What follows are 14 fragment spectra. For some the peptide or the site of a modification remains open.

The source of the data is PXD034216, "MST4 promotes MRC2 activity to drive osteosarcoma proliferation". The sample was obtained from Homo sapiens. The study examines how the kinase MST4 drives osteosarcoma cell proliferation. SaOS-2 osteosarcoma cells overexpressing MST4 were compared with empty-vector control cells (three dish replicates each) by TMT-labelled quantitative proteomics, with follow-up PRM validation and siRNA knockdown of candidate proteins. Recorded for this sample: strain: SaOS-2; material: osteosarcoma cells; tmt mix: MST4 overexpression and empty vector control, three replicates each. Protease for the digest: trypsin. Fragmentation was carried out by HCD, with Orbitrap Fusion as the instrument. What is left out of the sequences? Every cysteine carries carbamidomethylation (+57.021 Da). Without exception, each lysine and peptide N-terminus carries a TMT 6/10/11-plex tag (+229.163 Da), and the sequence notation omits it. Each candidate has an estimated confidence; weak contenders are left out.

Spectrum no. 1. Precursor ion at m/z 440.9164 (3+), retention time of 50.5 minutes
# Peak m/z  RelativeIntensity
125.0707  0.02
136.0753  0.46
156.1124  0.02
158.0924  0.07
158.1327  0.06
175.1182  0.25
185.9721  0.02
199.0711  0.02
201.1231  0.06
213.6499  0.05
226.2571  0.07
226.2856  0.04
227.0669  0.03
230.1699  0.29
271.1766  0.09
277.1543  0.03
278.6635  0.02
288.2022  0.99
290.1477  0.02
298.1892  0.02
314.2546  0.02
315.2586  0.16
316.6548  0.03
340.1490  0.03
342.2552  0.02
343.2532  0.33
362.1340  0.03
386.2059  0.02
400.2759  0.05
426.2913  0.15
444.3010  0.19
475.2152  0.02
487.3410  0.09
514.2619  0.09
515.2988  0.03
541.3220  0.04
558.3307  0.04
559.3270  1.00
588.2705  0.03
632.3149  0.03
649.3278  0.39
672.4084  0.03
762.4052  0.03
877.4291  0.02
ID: ITDLYT[Dehydrated]DLR
Confidence: more likely than not, 80%
Other candidates: ITDLYTD[Dehydrated]LR, less likely, 5%
Protein match: Spectrin beta chain, non-erythrocytic 1 (SPTBN1, Q01082) | Location: 75-83
What each peak is, taking the likeliest candidate:
imm. Y	136.0753
y1-17	158.0924
y1	175.1182
T[Dehydrated]D internal	199.0711
tag ion	230.1699
y2-17	271.1766
LY internal	277.1543
y2	288.2022
a1	315.2586
y5-17^2	316.6548
b1	343.2532
YT[Dehydrated]D internal	362.1340
y3-17	386.2059
b2-18	426.2913
b2	444.3010
DLYT[Dehydrated] internal	475.2152
b3-18	541.3220
b3	559.3270
y5	649.3278
b4	672.4084
y6	762.4052

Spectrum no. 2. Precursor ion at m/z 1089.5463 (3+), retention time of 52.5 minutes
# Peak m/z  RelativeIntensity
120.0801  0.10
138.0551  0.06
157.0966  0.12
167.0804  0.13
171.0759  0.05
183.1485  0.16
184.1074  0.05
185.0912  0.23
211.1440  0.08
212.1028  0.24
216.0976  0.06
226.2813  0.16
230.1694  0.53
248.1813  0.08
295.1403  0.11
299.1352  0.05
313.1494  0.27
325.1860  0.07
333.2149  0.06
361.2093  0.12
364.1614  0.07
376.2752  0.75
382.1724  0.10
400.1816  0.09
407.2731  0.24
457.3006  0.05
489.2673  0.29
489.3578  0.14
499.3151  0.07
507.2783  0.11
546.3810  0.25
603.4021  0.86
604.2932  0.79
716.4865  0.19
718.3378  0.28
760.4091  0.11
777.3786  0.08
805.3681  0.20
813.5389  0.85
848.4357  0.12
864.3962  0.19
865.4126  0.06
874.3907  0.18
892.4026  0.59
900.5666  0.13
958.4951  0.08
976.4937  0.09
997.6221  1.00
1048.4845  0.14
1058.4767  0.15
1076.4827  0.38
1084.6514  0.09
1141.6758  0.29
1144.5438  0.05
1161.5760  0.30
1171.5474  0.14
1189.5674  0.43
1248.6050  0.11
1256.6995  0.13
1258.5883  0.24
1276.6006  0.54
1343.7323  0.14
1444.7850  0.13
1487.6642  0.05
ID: MQN[Deamidated]NSSPSISPNTSFTSDGSPSPLGGIK
Confidence: highly likely, 95%
Other candidates: nothing close
Share of listed intensity explained: 90% | Backbone bonds with an ion: 22 of 27 | Protein match: 5'-3' exoribonuclease 2 (XRN2, Q9H0D6) | Location: 466-493 | Order taken from the database: P7-S8, P11-F15
What each peak is:
imm. F	120.0801
SP-28 internal	157.0966
SP-18 internal	167.0804
PL-28 internal	183.1485
PN-28 internal	184.1074
SP internal	185.0912
PL internal	211.1440
PN internal	212.1028
NT internal	216.0976
tag ion	230.1694
PNT-18 internal	295.1403
SPN internal	299.1352
PNT internal	313.1494
PLGG internal	325.1860
a1	333.2149
b1	361.2093
y1	376.2752
SPNT internal	400.1816
y6^2	407.2731
b2	489.2673
y2	489.3578
y8^2	499.3151
y3	546.3810
y4	603.4021
b3	604.2932
y5	716.4865
b4	718.3378
a5	777.3786
b5	805.3681
y6	813.5389
b6-18	874.3907
b6	892.4026
y7	900.5666
y8	997.6221
a8	1048.4845
b8-18	1058.4767
b8	1076.4827
y9	1084.6514
y10	1141.6758
a9	1161.5760
b9-18	1171.5474
b9	1189.5674
a10	1248.6050
y11	1256.6995
b10-18	1258.5883
b10	1276.6006
y12	1343.7323
y13	1444.7850

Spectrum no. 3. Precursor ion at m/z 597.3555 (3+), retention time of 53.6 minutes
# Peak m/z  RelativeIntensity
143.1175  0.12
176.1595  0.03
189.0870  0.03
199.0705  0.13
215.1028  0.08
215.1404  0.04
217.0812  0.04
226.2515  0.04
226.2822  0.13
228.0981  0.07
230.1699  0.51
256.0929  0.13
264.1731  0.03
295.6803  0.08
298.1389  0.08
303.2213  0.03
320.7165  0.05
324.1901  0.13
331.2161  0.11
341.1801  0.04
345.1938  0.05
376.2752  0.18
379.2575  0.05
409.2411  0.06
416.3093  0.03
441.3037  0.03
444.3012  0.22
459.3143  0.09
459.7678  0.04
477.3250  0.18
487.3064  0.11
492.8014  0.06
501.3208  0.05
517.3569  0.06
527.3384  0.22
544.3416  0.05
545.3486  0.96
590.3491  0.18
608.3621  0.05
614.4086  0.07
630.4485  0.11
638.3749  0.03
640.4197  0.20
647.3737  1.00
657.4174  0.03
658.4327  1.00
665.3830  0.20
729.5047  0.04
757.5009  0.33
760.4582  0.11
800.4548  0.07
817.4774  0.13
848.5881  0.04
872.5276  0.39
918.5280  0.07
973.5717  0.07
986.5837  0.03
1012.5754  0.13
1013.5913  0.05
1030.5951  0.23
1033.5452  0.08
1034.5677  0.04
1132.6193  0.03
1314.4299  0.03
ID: unknown

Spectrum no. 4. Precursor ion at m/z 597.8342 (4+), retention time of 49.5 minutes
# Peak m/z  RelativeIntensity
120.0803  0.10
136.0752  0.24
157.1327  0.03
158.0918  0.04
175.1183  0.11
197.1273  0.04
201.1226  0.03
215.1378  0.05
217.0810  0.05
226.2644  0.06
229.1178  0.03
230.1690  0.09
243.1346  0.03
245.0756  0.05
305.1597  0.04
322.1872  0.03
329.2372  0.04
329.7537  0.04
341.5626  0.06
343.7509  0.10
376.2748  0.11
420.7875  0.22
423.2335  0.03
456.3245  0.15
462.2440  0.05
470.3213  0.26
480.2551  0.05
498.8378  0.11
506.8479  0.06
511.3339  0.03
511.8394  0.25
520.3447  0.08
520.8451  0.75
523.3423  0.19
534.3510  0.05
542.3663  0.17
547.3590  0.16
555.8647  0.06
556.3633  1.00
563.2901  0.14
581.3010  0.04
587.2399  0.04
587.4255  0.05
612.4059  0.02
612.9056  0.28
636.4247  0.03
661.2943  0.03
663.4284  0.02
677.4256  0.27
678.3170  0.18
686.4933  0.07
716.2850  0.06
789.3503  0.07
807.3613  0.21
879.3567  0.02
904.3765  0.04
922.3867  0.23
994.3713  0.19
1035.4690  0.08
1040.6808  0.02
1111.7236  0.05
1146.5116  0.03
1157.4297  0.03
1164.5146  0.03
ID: KVPGVTAIELDEDT[Dehydrated]GTFR
Confidence: more likely than not, 65%
Other candidates: KVPGVTAIELDED[Dehydrated]TGTFR, less likely, 20%
Protein match: RNA-binding protein FXR1 (FXR1, P51114) | Location: 246-263
What each peak is, taking the likeliest candidate:
imm. F	120.0803
y1-17	158.0918
y1	175.1183
VP internal	197.1273
VT internal	201.1226
IE-28 internal	215.1378
DE-28 internal	217.0810
LD internal	229.1178
tag ion	230.1690
IE internal	243.1346
DE internal	245.0756
y2-17	305.1597
y2	322.1872
b2^2	343.7509
b4^2	420.7875
y3	423.2335
y4-18	462.2440
b5^2	470.3213
y4	480.2551
b6-18^2	511.8394
b6^2	520.8451
b7-18^2	547.3590
b7^2	556.3633
y5	563.2901
b1	587.4255
b8^2	612.9056
y6-17	661.2943
b9^2	677.4256
y6	678.3170
b2	686.4933
y7-18	789.3503
y7	807.3613
y8-18	904.3765
y8	922.3867
y9	1035.4690
b6	1040.6808
b7	1111.7236
y10-18	1146.5116
y10	1164.5146

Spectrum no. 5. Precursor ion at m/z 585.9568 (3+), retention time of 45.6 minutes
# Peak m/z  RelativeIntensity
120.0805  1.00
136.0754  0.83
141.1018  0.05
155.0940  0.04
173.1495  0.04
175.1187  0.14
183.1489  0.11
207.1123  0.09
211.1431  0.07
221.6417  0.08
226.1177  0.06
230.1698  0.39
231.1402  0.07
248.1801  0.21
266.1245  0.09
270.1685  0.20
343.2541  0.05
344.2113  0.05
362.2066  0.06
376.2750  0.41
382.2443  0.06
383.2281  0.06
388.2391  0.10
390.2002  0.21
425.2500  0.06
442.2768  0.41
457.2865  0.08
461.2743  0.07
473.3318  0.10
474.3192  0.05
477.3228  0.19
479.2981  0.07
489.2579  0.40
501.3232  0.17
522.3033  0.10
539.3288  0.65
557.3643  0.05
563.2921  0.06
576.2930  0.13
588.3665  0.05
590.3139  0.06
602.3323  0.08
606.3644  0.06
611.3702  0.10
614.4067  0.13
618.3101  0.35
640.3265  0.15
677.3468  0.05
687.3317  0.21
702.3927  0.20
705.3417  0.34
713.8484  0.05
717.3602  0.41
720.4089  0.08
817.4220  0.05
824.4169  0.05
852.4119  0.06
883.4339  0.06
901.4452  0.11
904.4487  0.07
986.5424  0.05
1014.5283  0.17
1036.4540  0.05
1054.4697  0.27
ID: CVESFSDYPPLGR
Confidence: almost certain, 99%
Other candidates: nothing close
Share of listed intensity explained: 60% | Backbone bonds with an ion: 9 of 12 | Specificity: one end was not made by the enzyme | Order taken from the database: V2-E3, P10-G12
What each peak is:
imm. F	120.0805
imm. Y	136.0754
y1	175.1187
PL-28 internal	183.1489
PL internal	211.1431
y4^2	221.6417
tag ion	230.1698
y5^2	270.1685
a1	362.2066
b1	390.2002
y4-17	425.2500
y4	442.2768
a2	461.2743
y5-17	522.3033
y5	539.3288
a3	590.3139
b3	618.3101
a4	677.3468
b4-18	687.3317
y6	702.3927
b4	705.3417
y7	817.4220
a5	824.4169
b5	852.4119
y8	904.4487
b7-18	1036.4540
b7	1054.4697

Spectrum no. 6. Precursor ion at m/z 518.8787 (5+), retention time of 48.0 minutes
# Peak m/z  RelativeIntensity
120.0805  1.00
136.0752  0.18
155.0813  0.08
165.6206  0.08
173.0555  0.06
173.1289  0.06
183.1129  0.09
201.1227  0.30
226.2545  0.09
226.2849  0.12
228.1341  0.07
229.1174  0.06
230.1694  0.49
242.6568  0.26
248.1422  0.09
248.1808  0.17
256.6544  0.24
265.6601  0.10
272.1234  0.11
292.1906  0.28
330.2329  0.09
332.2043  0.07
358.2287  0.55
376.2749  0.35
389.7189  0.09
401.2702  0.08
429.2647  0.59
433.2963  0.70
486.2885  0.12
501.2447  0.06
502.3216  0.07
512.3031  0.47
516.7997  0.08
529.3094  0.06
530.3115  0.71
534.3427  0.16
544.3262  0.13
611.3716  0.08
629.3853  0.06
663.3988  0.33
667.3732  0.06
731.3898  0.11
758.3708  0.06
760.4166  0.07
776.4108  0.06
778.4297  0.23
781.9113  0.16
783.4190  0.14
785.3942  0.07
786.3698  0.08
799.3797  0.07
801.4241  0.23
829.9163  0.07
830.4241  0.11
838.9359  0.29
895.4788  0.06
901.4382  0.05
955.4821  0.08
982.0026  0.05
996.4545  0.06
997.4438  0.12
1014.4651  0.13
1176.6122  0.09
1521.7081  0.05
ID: QATVGDINTERPGMLD[Dehydrated]FTGK
Confidence: about even, 45%
Other candidates: QATVGDINTERPGMLDFT[Dehydrated]GK, less likely, 20%
What each peak is, taking the likeliest candidate:
imm. F	120.0805
PG internal	155.0813
GD internal	173.0555
TV-28 internal	173.1289
TV-18 internal	183.1129
TV internal	201.1227
IN internal	228.1341
DI internal	229.1174
tag ion	230.1694
VGD internal	272.1234
a1	330.2329
y4-18^2	332.2043
b1	358.2287
y1	376.2749
y5^2	389.7189
a2	401.2702
b2	429.2647
y2	433.2963
a3	502.3216
b3-18	512.3031
b3	530.3115
y3	534.3427
b4-18	611.3716
b4	629.3853
y4-18	663.3988
y11^2	731.3898
y5-18	760.4166
b13-17^2	776.4108
y5	778.4297
y12^2	781.9113
b6-18	783.4190
b6	801.4241
y13-18^2	829.9163
y13-17^2	830.4241
y13^2	838.9359
y14^2	895.4788
b16^2	955.4821
y9	1176.6122

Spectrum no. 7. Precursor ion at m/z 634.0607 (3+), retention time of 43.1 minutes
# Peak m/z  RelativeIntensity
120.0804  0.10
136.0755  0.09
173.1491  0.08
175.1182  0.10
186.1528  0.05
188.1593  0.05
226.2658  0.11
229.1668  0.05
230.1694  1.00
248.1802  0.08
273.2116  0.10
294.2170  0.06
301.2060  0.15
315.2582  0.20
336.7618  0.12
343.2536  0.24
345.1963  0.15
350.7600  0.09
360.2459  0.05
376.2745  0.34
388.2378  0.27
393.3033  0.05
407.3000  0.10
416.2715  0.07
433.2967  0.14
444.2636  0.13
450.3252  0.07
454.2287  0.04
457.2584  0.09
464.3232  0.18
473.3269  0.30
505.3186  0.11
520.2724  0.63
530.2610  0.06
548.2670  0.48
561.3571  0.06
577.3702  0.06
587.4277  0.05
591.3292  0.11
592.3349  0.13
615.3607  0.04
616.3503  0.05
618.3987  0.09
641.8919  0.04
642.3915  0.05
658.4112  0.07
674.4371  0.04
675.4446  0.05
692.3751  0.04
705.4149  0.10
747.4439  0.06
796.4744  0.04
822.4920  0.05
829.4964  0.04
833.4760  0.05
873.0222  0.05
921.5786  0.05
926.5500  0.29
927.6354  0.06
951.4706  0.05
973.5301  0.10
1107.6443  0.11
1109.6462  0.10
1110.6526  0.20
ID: KILNPEEIEK
Confidence: almost certain, 99%
Other candidates: nothing close
Share of listed intensity explained: 29% | Backbone bonds with an ion: 8 of 9 | Protein match: Proteasome subunit alpha type-7 (PSMA7, O14818) | Location: 218-227 | Specificity: one end was not made by the enzyme | Order taken from the database: P5-E6
What each peak is:
tag ion	230.1694
b1^2	294.2170
b2^2	350.7600
y1	376.2745
b3^2	407.3000
b4^2	464.3232
y2	505.3186
b6^2	577.3702
b1	587.4277
y3	618.3987
b7^2	641.8919
b7^2+i	642.3915
y4	747.4439
b4	927.6354
y6	973.5301

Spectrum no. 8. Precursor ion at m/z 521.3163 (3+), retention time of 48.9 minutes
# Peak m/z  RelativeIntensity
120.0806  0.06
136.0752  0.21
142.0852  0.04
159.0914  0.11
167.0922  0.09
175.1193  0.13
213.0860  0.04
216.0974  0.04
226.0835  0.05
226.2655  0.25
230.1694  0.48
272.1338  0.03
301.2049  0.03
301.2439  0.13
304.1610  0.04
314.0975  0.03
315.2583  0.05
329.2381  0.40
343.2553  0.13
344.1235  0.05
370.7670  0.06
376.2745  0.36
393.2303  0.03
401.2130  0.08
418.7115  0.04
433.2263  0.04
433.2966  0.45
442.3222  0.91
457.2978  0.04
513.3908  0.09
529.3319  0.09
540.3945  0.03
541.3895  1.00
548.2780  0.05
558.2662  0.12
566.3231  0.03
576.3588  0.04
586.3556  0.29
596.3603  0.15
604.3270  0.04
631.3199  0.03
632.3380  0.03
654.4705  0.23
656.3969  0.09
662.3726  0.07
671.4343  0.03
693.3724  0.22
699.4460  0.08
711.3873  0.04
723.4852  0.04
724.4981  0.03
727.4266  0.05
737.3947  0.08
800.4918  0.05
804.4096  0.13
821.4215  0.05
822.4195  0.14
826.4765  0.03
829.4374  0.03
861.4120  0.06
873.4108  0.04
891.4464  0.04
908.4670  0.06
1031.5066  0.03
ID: no reliable match

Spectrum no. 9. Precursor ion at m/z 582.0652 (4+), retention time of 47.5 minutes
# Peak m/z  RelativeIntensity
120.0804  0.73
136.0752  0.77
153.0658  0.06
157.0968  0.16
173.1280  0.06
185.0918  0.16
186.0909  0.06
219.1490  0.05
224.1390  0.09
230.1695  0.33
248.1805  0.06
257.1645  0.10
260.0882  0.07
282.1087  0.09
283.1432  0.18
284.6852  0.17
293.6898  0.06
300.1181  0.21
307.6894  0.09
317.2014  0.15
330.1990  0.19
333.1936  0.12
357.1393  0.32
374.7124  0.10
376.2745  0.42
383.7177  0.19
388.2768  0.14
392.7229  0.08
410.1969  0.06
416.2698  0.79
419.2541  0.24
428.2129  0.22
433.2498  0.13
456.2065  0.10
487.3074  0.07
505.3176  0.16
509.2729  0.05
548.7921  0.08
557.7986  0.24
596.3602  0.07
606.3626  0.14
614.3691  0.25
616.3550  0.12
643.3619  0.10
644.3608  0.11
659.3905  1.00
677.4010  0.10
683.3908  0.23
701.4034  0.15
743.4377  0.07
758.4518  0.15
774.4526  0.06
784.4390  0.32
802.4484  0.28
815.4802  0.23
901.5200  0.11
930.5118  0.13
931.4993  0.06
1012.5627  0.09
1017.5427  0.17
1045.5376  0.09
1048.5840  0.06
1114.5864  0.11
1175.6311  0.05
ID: not identified

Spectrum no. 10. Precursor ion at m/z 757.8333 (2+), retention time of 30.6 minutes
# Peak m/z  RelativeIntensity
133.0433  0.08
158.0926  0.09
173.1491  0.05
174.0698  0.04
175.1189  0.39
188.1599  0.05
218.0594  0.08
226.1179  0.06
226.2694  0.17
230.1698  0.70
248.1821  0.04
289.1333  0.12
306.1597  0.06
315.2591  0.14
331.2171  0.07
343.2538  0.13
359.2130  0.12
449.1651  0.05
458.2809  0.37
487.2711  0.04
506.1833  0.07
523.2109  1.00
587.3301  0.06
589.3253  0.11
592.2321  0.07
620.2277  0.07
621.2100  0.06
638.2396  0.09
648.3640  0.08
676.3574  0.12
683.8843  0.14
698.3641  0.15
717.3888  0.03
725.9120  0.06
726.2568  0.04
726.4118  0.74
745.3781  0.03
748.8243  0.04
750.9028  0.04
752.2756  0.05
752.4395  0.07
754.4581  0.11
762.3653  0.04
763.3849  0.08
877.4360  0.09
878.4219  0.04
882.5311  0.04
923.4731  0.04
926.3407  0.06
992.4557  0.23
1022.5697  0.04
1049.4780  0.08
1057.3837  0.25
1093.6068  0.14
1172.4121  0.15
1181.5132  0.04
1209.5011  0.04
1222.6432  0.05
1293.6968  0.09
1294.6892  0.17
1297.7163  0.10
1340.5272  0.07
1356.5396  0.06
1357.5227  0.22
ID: IDMSSNN[Deamidated]GCMR
Confidence: almost certain, 99%
Other candidates: nothing close
Share of listed intensity explained: 58% | Backbone bonds with an ion: 10 of 10 | Protein match: Bifunctional glutamate/proline--tRNA ligase (EPRS1, P07814) | Location: 342-352 | Order taken from the database: none
What each peak is:
imm. C(cam)	133.0433
y1-17	158.0926
y1	175.1189
GC internal	218.0594
tag ion	230.1698
y2-17	289.1333
y2	306.1597
a1	315.2591
b1	343.2538
y3-17	449.1651
b2	458.2809
y4-17	506.1833
y4	523.2109
b3	589.3253
y5-17	621.2100
y5	638.2396
b4	676.3574
b5-18	745.3781
precursor-18^2	748.8243
y6	752.2756
b5	763.3849
b6	877.4360
y8	926.3407
b7	992.4557
b8	1049.4780
y9	1057.3837
y10	1172.4121
a9	1181.5132
b9	1209.5011

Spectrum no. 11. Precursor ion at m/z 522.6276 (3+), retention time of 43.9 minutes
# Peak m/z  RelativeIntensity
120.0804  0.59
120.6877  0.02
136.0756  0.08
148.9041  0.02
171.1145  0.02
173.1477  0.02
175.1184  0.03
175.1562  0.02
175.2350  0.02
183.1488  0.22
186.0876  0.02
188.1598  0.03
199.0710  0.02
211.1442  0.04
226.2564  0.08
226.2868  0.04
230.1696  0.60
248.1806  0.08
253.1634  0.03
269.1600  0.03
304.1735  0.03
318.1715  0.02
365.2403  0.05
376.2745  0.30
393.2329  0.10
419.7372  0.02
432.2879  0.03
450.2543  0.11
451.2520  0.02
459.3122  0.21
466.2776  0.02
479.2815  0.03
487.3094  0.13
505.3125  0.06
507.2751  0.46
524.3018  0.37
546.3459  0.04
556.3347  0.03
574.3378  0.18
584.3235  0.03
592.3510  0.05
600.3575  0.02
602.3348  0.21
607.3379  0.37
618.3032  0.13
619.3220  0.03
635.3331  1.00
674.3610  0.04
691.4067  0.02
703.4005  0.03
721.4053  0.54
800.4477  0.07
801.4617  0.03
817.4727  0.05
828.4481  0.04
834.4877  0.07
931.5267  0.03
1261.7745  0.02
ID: YGGQPLFS[Dehydrated]EK
Confidence: highly likely, 85%
Other candidates: nothing close
Share of listed intensity explained: 75% | Backbone bonds with an ion: 9 of 9 | Protein match: Heterogeneous nuclear ribonucleoprotein U-like protein 2 (HNRNPUL2, Q1KMD3) | Location: 264-273 | Order taken from the database: none
What each peak is:
imm. F	120.0804
imm. Y	136.0756
PL-28 internal	183.1488
GQ internal	186.0876
S[Dehydrated]E internal	199.0710
PL internal	211.1442
tag ion	230.1696
y2^2	253.1634
a1	365.2403
y1	376.2745
b1	393.2329
b2	450.2543
y6^2	466.2776
a3	479.2815
y2-18	487.3094
y2	505.3125
b3	507.2751
y3	574.3378
a4	607.3379
b4-17	618.3032
b4	635.3331
y4-18	703.4005
y4	721.4053
b6-17	828.4481
y5	834.4877

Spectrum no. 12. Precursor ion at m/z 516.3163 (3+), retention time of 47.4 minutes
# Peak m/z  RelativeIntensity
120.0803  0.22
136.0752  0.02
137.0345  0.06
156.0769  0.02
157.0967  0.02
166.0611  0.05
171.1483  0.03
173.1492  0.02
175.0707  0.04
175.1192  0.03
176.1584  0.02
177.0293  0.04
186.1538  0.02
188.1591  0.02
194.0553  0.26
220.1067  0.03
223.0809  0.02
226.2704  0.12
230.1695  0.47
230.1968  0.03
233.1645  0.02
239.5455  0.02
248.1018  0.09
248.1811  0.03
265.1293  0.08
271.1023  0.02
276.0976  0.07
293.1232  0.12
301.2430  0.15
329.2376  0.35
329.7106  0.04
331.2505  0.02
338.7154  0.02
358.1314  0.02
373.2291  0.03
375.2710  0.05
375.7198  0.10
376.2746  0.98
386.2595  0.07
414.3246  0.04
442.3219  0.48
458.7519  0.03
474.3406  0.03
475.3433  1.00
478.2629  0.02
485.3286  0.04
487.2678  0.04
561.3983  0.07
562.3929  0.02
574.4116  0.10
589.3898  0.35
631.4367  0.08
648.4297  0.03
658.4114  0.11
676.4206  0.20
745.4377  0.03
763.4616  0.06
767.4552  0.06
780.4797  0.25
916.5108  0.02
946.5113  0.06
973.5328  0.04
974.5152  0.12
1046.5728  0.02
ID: VLFSS[Dehydrated]NGGVVK
Confidence: about even, 60%
Other candidates: nothing close
What each peak is:
imm. F	120.0803
GV internal	157.0967
tag ion	230.1695
SS[Dehydrated]N internal	271.1023
a1	301.2430
b1	329.2376
y1	376.2746
a2	414.3246
b2	442.3219
y2	475.3433
a3	561.3983
y3	574.4116
b3	589.3898
y4	631.4367
a4	648.4297
b4-18	658.4114
b4	676.4206
b5	745.4377
b7	916.5108
b8	973.5328

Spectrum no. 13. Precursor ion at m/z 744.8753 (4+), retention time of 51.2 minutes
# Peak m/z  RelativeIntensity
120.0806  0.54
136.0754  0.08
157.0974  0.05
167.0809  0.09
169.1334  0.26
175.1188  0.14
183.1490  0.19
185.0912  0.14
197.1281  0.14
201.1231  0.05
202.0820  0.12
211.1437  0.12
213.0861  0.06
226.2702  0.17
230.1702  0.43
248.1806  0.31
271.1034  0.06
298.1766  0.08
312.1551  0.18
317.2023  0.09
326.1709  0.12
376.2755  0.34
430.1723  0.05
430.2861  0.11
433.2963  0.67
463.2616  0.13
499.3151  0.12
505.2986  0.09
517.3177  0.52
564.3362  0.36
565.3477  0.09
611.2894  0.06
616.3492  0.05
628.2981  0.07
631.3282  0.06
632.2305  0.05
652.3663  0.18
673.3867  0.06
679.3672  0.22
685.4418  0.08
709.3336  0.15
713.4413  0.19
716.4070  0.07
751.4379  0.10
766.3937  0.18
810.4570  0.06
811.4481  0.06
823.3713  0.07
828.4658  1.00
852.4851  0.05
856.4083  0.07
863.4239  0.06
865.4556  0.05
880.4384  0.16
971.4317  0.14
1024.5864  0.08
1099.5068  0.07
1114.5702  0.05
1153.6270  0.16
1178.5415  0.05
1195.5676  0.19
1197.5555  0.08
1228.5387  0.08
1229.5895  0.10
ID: SLSPVDPVEPISNSEPSMNSDMGK selected as M+1
Confidence: almost certain, 98%
Other candidates: nothing close
Share of listed intensity explained: 66% | Backbone bonds with an ion: 14 of 23 | Protein match: Vezatin (VEZT, Q9HBM0) | Location: 615-638 | Order taken from the database: P4-V5, P7-V8, P10-E15, P16-M18
What each peak is:
SP-28 internal	157.0974
SP-18 internal	167.0809
PV-28 internal	169.1334
PI-28 internal	183.1490
SP internal	185.0912
PV internal	197.1281
LS internal	201.1231
SN internal	202.0820
PI internal	211.1437
DP internal	213.0861
tag ion	230.1702
LSP internal	298.1766
PVD internal	312.1551
b1	317.2023
PVE internal	326.1709
y1	376.2755
PSMN internal	430.1723
b2	430.2861
y2	433.2963
b3	517.3177
y3	564.3362
PSMNSD internal	632.2305
y4	679.3672
a5	685.4418
b5	713.4413
y5	766.3937
b6-18	810.4570
b6	828.4658
y6	880.4384
b8	1024.5864
b9	1153.6270
y9-17	1178.5415
y9	1195.5676

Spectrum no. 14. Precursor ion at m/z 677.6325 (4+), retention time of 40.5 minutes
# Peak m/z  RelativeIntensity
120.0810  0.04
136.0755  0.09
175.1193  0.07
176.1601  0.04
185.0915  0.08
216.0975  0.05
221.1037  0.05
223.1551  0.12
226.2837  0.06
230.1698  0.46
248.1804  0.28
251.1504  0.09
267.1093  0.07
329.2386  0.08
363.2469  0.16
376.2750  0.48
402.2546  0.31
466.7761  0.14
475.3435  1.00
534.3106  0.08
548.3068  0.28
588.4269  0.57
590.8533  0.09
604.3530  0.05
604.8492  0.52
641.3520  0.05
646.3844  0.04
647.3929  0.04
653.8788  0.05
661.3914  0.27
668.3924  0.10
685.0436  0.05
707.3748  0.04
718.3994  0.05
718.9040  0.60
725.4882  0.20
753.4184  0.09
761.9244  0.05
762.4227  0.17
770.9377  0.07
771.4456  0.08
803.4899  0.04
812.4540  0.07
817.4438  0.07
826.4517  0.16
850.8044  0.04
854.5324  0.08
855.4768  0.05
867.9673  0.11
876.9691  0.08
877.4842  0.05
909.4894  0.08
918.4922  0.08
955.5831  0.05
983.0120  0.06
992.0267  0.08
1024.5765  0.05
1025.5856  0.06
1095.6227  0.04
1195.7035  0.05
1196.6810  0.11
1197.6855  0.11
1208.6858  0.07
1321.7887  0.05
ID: TKDEYLIN[Deamidated]SQTTEHIVK
Confidence: almost certain, 98%
Other candidates: nothing close
Share of listed intensity explained: 75% | Backbone bonds with an ion: 14 of 16 | Protein match: Isoleucine--tRNA ligase, mitochondrial (IARS2, Q9NSE4) | Location: 539-555 | Order taken from the database: T1-D3
What each peak is:
imm. Y	136.0755
SQ internal	216.0975
HI-28 internal	223.1551
tag ion	230.1698
HI internal	251.1504
EH internal	267.1093
y4^2	363.2469
y1	376.2750
b3^2	402.2546
b4^2	466.7761
y2	475.3435
b5^2	548.3068
y3	588.4269
b6^2	604.8492
b7^2	661.3914
b14^3	707.3748
b8^2	718.9040
y4	725.4882
b9-18^2	753.4184
b9^2	762.4227
b10-18^2	817.4438
b10^2	826.4517
y5	854.5324
b11-18^2	867.9673
b11^2	876.9691
b12-18^2	918.4922
y6	955.5831
b13-18^2	983.0120
b13^2	992.0267
b5	1095.6227
b6	1208.6858
b7	1321.7887